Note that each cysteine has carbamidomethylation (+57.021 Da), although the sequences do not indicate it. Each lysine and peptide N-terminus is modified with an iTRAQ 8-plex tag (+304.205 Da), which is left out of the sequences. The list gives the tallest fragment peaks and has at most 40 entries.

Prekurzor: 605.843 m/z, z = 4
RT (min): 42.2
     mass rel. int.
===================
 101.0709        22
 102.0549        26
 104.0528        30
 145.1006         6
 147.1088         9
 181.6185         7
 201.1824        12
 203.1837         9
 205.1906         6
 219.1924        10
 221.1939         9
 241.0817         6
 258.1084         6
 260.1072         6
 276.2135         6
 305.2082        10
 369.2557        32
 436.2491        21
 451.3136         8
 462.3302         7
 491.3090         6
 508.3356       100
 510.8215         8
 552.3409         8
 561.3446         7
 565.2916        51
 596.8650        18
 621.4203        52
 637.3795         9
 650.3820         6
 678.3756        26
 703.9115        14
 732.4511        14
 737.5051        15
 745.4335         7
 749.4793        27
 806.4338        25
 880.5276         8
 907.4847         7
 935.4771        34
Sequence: KPWTAVDTFEEGK (confidence 0.99)
Modifications: only the fixed ones
Chemical formula: C90[13C]21H174N25[15N]3O31
Theoretical neutral mass: 2419.3515 Da
Assigned peaks:
* 102.0549 = imm. E
* 305.2082 = intact tag
* 369.2557 = b(1)²⁺
* 451.3136 = y(1)
* 491.3090 = y(2)-NH3
* 508.3356 = y(2)
* 510.8215 = b(3)²⁺
* 552.3409 = b(4)-H2O²⁺
* 561.3446 = b(4)²⁺
* 596.8650 = b(5)²⁺
* 637.3795 = y(3)
* 703.9115 = b(7)²⁺
* 737.5051 = b(1)
* 745.4335 = b(8)-H2O²⁺

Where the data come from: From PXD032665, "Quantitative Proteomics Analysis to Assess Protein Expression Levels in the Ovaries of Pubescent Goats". Sample from Capra hircus. Experimental condition: strain: Anhui white goat; material: ovary; itraq mix: prepubertal and pubertal ovaries. Protease: trypsin. Mass spectrometer: Q Exactive HF.